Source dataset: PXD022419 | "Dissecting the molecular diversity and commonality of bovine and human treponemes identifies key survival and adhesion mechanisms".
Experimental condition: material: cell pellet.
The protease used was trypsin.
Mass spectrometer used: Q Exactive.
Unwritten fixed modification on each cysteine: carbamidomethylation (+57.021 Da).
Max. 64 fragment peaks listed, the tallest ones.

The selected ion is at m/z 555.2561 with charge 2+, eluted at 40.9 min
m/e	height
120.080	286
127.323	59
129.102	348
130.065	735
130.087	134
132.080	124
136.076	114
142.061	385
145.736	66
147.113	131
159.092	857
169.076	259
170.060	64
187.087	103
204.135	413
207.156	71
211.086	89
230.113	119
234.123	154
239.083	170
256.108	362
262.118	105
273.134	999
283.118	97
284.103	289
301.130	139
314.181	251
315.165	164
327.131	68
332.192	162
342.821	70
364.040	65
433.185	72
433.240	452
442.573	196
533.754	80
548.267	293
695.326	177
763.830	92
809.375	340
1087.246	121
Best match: NWNFDTQGK - 0.99
Mods: none
Formula: C49H68N14O16
Monoisotopic mass: 1108.4938 Da
Error: +3.5 ppm
Backbone bonds with an ion: 7 of 8
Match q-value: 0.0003
From protein: Methyl-accepting transducer domain-containing protein (HMPREF9195_01856, A0AA87NRM8)
Residues: 74-82
Precursor neutral mass: 1108.498 Da
Peaks accounted for:
120.080  imm. F
129.102  y1-H2O
130.087  y1-NH3
147.113  y1
159.092  imm. W
204.135  y2
230.113  TQ internal
234.123  NF-CO internal
262.118  NF internal
273.134  a2
283.118  b2-H2O
284.103  b2-NH3
301.130  b2
314.181  y3-H2O
315.165  y3-NH3
332.192  y3
433.240  y4
548.267  y5
695.326  y6
809.375  y7